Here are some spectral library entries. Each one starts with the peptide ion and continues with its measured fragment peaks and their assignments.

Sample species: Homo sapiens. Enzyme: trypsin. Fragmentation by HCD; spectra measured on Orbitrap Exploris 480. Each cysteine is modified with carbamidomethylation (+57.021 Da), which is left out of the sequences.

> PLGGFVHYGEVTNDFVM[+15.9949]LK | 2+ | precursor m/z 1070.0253
110.071|286 <H immonium>;
120.080|393 <F immonium>;
129.102|317 <y(1)-H2O>;
130.086|168 <y(1)-NH3>;
147.112|428 <y(1)>;
183.148|460 <a(2)>;
211.143|258 <b(2)>;
233.131|166;
260.196|409 <y(2)>;
262.118|124 <int(GGF)>;
268.164|180 <b(3)>;
301.128|123 <int(HY)>;
325.186|233 <b(4)>;
343.232|559 <y(3)-CH4SO>;
407.230|788 <y(3)>;
442.299|190 <y(4)-CH4SO>;
444.259|618 <a(5)>;
472.253|743 <b(5)>;
498.243|130;
506.300|202 <y(4)>;
543.326|415 <a(6)>;
571.321|555 <b(6)>;
589.368|245 <y(5)-CH4SO>;
653.366|313 <y(5)>;
661.306|133;
680.385|429 <a(7)>;
708.380|943 <b(7)>;
735.341|122 <b(14)-NH3²⁺>;
743.848|930 <b(14)²⁺>;
752.871|127 <y(13)-CH4SO²⁺>;
753.372|136 <y(13)-CH4SO²⁺ 13C>;
784.872|117 <y(13)²⁺>;
785.372|142 <y(13)²⁺ 13C>;
803.386|277;
808.873|123 <b(15)-NH3²⁺>;
817.380|234 <b(15)²⁺>;
818.417|129;
843.447|255 <a(8)>;
871.442|612 <b(8)>;
916.370|168;
919.481|168 <y(8)-CH4SO>;
928.460|123 <b(9)>;
932.961|162 <y(17)-CH4SO²⁺>;
964.964|130 <y(17)²⁺>;
983.478|179 <y(8)>;
1018.559|115 <y(9)-CH4SO>;
1029.508|168 <a(10)>;
1038.033|999 <parent-CH4SO²⁺>;
1039.503|150 <b(10)-H2O>;
1057.506|348 <b(10)>;
1061.519|122 <parent-NH3²⁺>;
1156.573|376 <b(11)>;
1162.511|160;
1204.615|528 <y(11)-CH4SO>;
1268.613|455 <y(11)>;
1276.553|123;
1367.678|434 <y(12)-CH4SO>;
1431.677|344 <y(12)>;
1486.695|397 <b(14)>;
1504.735|430 <y(13)-CH4SO>;
1568.736|326 <y(13)>;
1605.761|116 <a(15)>;
1633.759|240 <b(15)>;
1732.841|223
P(correct): 0.99

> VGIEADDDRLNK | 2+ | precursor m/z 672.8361
129.101|193 <a(2)>;
130.085|90 <y(1)-NH3>;
143.117|381 <int(GI-CO)>;
147.112|142 <y(1)>;
157.096|164 <b(2)>;
171.112|230 <int(GI)>;
175.118|337;
215.138|117 <int(IE-CO)>;
225.158|64;
243.132|148 <int(IE)>;
244.128|48 <y(2)-NH3>;
261.154|86 <y(2)>;
270.179|205 <b(3)>;
271.176|112;
286.138|132;
300.154|130 <int(GIE)>;
354.208|38;
355.214|42;
356.217|47;
357.214|117 <y(3)-NH3>;
371.239|56;
385.206|153;
387.269|475;
399.221|97 <b(4)>;
473.731|85 <y(8)²⁺>;
498.288|42;
502.295|36;
517.270|39;
529.245|174 <y(9)-H2O²⁺>;
530.337|168 <y(4)>;
538.251|223 <y(9)²⁺>;
594.792|146 <y(10)²⁺>;
614.292|37 <y(11)-H2O²⁺>;
623.303|276 <y(11)²⁺>;
628.333|47 <y(5)-NH3>;
632.291|36;
645.364|299 <y(5)>;
655.378|139;
663.835|42 <parent-H2O²⁺>;
743.368|52 <y(6)-NH3>;
747.322|64;
760.391|273 <y(6)>;
800.351|40;
801.341|39;
818.359|112;
857.401|47 <y(7)-H2O>;
858.390|86 <y(7)-NH3>;
875.415|482 <y(7)>;
912.368|41;
928.440|86 <y(8)-H2O>;
929.416|180;
930.401|75;
946.453|999 <y(8)>;
947.444|374;
948.425|47;
971.434|47 <b(9)>;
1040.460|45;
1057.485|239 <y(9)-H2O>;
1075.495|954 <y(9)>;
1099.498|38;
1188.574|79 <y(10)>;
1198.568|59 <b(11)>;
1228.598|40;
1245.599|232 <y(11)>
P(correct): 0.99